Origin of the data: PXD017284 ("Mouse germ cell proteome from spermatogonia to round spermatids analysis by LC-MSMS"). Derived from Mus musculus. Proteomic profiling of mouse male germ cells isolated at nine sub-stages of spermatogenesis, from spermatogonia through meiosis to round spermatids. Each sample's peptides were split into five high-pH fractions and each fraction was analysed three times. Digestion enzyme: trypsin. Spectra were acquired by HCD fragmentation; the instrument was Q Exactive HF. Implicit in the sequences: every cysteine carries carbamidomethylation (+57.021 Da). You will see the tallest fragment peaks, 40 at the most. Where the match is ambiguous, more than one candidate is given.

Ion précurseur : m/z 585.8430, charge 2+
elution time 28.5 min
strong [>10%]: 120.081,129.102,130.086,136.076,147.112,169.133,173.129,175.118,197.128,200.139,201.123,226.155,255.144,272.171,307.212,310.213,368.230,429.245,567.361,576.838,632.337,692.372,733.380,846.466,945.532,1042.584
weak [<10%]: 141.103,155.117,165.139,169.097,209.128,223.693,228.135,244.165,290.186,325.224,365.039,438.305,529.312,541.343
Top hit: KPVLTSQLER
Probability correct: 0.99
PTMs: none
Precursor error: -4.6 ppm
Matched intensity: 55%
Backbone bonds with an ion: 6 of 9
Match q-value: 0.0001
From protein: Aldehyde dehydrogenase family 16 member A1 (Aldh16a1, Q571I9)
Organism: Mus musculus
Observed mass: 1169.671 Da
Matched peaks:
internal PV-28 169.133
y1 175.118
internal PV 197.128
b2-17 209.128
b2 226.155
b3-18 307.212
internal PVL 310.213
b3 325.224
b4 438.305
p-18^2 576.838
y5 632.337
y6 733.380
y7 846.466
y8 945.532
y9 1042.584